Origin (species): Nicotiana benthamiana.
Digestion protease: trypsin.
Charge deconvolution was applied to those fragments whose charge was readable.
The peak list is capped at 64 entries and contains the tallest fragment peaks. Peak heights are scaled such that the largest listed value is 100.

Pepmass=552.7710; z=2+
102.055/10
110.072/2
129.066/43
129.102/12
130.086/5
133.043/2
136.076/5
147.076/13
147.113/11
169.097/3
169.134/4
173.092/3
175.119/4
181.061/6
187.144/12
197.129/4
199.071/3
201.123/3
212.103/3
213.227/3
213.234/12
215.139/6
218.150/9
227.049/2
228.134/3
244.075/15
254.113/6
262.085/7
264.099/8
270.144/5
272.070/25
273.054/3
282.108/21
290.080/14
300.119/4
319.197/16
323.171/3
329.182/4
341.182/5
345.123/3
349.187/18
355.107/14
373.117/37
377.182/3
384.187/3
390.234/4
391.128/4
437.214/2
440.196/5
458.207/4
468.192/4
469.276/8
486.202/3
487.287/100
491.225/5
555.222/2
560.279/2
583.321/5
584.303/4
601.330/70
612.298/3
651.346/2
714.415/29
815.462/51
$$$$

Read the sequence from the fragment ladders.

Neutral precursor mass: 1103.527 Da, from m/z 552.7710 at charge 2+.

From the C-terminus, the y series, with water plus one proton (19.018) as its origin:
y1 147.113: +128.095 = K
y2 218.150: +71.037 = A
y3 319.197: +101.047 = T
y4 390.234: +71.037 = A
y5 487.287: +97.053 = P
y6 601.330: +114.043 = N
y7 714.415: +113.085 = L/I
y8 815.462: +101.047 = T
MH+ exceeds the last y ion by 289.07, corresponding to a gap (could be C(+57.02) + E, in either order)

Series: b; read from: N-terminus; start: a proton (1.007):
b2 290.080: +289.073 = a gap (could be C(+57.02) + E, in either order)
b3 391.128: +101.048 = T

Combined: [289.073]TLNPATAK. These steps give only the mass of each gap. Each L may be isoleucine.

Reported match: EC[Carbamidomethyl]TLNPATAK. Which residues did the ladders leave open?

289.073: EC[Carbamidomethyl], 289.073 by calculation
Its calculated mass is 1103.528 Da, and the precursor gives 1103.527.

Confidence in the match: high
Assigned peaks: a1 = 102.055; y1-H2O = 129.102; y1-NH3 = 130.086; imm C(cam) = 133.043; y1 = 147.113; internal-PA = 169.097; internal-AT = 173.092; internal-TL-CO = 187.144; internal-TL-H2O = 197.129; y2-NH3 = 201.123; internal-NP = 212.103; internal-TL = 215.139; y2 = 218.150; internal-LN = 228.134; a2 = 262.085; internal-PAT = 270.144; b2-H2O = 272.070; b2 = 290.080; y3 = 319.197; internal-TLN = 329.182; internal-PATA = 341.182; b3-H2O = 373.117; internal-NPAT = 384.187; y4 = 390.234; b3 = 391.128; y5-H2O = 469.276; b4-H2O = 486.202; y5 = 487.287; y6-H2O = 583.321; y6-NH3 = 584.303; y6 = 601.330; y7 = 714.415; y8 = 815.462